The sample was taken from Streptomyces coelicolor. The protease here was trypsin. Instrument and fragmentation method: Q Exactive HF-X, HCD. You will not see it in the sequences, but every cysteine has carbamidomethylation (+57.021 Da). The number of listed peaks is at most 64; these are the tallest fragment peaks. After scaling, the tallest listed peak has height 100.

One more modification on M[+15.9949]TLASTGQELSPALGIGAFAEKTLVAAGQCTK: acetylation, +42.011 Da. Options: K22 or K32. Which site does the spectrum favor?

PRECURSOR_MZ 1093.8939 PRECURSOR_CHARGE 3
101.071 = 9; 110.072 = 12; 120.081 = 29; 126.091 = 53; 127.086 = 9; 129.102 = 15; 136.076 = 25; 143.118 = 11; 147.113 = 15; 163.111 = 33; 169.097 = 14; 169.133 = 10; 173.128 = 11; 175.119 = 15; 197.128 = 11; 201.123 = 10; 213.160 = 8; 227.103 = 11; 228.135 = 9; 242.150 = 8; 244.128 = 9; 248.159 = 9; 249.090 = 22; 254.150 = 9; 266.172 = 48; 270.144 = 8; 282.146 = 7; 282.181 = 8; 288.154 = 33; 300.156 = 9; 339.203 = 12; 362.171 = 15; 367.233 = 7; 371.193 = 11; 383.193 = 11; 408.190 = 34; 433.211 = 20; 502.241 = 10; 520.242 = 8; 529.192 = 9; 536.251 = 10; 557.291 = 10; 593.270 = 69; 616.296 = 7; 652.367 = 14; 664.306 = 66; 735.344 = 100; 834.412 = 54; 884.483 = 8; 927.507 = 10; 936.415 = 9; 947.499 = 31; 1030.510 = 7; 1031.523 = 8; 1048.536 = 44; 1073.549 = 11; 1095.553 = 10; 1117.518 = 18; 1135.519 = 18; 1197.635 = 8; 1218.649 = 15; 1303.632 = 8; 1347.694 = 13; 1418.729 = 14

The fragment evidence, y(5) at 593.270, y(6) at 664.306 and y(7) at 735.344, agrees with K22 but not with K32. K22 bears the modification, and the peptide is M[+15.9949]TLASTGQELSPALGIGAFAEK[+42.0106]TLVAAGQCTK.

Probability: 0.99
Peak identities: imm. Q 101.071, imm. F 120.081, imm. K(ac)-NH3 126.091, y(1)-H2O 129.102, imm. K(ac) 143.118, y(1) 147.113, internal PA 169.097, internal LS-CO 173.128, internal LS 201.123, internal LV 213.160, internal GIG 228.135, internal ALG 242.150, y(2) 248.159, b(2) 249.090, internal EK[+42.0106]-H2O 282.146, internal PAL 282.181, internal EK[+42.0106] 300.156, internal PALG 339.203, b(3) 362.171, internal QEL 371.193, y(3) 408.190, b(4) 433.211, b(5) 520.242, y(4) 536.251, b(6)-CH4SO 557.291, y(5) 593.270, y(6) 664.306, y(7) 735.344, y(8) 834.412, y(9) 947.499, y(10)-NH3 1031.523, y(10) 1048.536, b(11)-H2O 1117.518, b(11) 1135.519, y(11) 1218.649, y(12) 1347.694, y(13) 1418.729